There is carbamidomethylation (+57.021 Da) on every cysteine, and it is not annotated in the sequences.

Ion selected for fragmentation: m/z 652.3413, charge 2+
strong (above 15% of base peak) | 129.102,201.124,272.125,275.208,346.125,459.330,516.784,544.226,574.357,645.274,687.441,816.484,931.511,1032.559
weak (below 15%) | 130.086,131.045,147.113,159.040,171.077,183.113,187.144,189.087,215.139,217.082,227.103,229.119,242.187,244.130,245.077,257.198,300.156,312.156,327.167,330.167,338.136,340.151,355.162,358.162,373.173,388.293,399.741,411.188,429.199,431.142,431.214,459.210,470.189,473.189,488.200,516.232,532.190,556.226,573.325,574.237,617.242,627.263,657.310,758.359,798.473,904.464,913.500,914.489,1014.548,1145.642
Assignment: [+42.0106]-DSKDEIEGIKK, 99%
PTMs: acetylation on the N-terminus; Theoretical neutral mass: 1302.6667 Da; Mass error: +1.0 ppm; Explained intensity: 45%; Bonds covered: 8 of 10; Precursor neutral mass: 1302.668 Da; Order taken from the database: D1-S2, E7-G8
Annotated peaks: {"y1-H2O": 129.102, "y1-NH3": 130.086, "y1": 147.113, "a2": 217.082, "b2": 245.077, "y2-H2O": 257.198, "y2": 275.208, "internal IEG": 300.156, "internal DEI-H2O": 340.151, "b3-H2O": 355.162, "internal DEI": 358.162, "b3": 373.173, "y3": 388.293, "y7-H2O(2+)": 399.741, "internal EIEG": 429.199, "b4-H2O": 470.189, "b4": 488.200, "y5": 574.357, "b5": 617.242, "y6": 687.441, "y7-H2O": 798.473, "y7": 816.484, "y8-H2O": 913.500, "y8-NH3": 914.489, "y8": 931.511}

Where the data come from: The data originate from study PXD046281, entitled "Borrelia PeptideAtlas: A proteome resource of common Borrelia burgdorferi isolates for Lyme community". The sample is from Borreliella burgdorferi. The sample: run type: fraction series; strain: B31-5A4; extract: total proteome, high pH reversed-phase fractionation; fraction: fraction 8.